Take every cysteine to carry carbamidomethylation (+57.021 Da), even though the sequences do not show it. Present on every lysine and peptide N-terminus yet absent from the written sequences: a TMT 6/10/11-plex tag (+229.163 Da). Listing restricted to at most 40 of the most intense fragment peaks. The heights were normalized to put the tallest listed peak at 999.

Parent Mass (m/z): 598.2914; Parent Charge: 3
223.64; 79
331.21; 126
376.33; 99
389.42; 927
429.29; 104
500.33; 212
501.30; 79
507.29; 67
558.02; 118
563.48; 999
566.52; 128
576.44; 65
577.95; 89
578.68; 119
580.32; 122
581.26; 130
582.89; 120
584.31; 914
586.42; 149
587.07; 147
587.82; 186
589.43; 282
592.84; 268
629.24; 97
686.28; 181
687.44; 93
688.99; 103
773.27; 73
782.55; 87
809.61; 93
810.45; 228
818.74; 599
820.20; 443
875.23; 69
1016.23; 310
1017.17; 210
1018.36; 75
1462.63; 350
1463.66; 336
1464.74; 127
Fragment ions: 331.21 is y2 | 223.64 is y3++ | 389.42 is y6++ | 429.29 is b2 | 500.33 is b3 | 686.28 is b4 | 773.27 is b5 | 1462.63 is b11 | 629.24 is y5-NH3 | 875.23 is y7-NH3 | 501.30 is b3 isotope | 687.44 is b4 isotope | 1463.66 is b11 isotope
Proposed peptide: AQAWSQDMAEDRR (99%)
Modified residues: only the fixed ones
Elemental formula: C71[13C]4H118N23[15N]O25S
Calculated monoisotopic mass: 1791.8525 Da
Matched intensity: 30%
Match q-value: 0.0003
Species: Homo sapiens

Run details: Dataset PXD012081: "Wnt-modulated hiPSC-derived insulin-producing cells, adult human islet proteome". The sample is from Homo sapiens. Sample conditions: run type: fraction series; material: hiPSC-derived pancreatic endocrine cells and adult pancreatic islets (mixed in TMT pool); extract: basic pH reversed-phase peptide fraction. enzyme=trypsin. Recorded with CID fragmentation (instrument: Orbitrap Fusion). The fragment scans are low resolution (about ±0.5 m/z).